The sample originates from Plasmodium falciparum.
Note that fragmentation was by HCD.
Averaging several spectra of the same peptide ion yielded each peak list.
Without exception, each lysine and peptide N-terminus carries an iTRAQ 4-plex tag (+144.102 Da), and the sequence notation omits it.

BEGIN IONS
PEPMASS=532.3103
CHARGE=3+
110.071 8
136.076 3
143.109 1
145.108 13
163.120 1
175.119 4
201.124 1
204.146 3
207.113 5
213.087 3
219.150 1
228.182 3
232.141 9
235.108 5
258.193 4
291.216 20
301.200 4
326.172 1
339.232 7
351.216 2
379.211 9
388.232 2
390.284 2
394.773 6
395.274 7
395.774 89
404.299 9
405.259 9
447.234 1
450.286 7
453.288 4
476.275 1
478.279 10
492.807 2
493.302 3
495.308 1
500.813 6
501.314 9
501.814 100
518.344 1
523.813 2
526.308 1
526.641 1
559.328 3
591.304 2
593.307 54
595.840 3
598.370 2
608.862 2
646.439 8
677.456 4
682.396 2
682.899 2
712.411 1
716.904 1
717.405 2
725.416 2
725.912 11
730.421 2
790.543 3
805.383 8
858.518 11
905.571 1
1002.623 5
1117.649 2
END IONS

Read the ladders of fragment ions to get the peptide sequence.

Neutral precursor mass: 1593.909 Da, from m/z 532.3103 at charge 3+.

y ladder, starting at 19.018 for water plus a proton, read from the C-terminus:
y1 291.216: +272.198 = K(+144.10)
y2 405.259: +114.043 = N
y3 677.456: +272.197 = K(+144.10)
y4 790.543: +113.087 = L/I
y5 905.571: +115.028 = D
y6 1002.623: +97.052 = P
y7 1117.649: +115.026 = D
From the last y ion to the intact peptide (MH+): 477.27 = tentatively F + W, after taking off the terminal +144.10, order unknown

The b series is read from the N-terminus and starts from a proton (1.007):
b1 232.141: +231.134 = S with the terminal +144.10
b2 379.211: +147.070 = F
b3 478.279: +99.068 = V
b4 593.307: +115.028 = D
b6 805.383: +212.076 = tentatively D + P, order unknown

Record: peptide SFVDPDIKNK, matched; mass 1593.909 Da, calculated. The steps do not tell L from I, so the letters chosen there are not shown by the ladders.

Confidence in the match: near certain, 99%
Matched peaks: 145.108 is tag ion, 204.146 is a1+, 213.087 is int DP, 232.141 is b1+, 291.216 is y1+, 326.172 is int PDI, 339.232 is y3++, 351.216 is a2+, 379.211 is b2+, 388.232 is y2-NH3+, 395.774 is y4++, 405.259 is y2+, 450.286 is a3+, 453.288 is y5++, 478.279 is b3+, 492.807 is y6-H2O++, 493.302 is y6-NH3++, 501.314 is int DIK, 501.814 is y6++, 526.308 is precursor-H2O+++, 526.641 is precursor-NH3+++, 559.328 is y7++, 593.307 is b4+, 595.840 is b8++, 598.370 is int PDIK, 608.862 is y8++, 677.456 is y3+, 682.396 is y9++, 682.899 is y9++ iso1, 712.411 is int PDIKN, 790.543 is y4+, 805.383 is b6+, 905.571 is y5+, 1002.623 is y6+, 1117.649 is y7+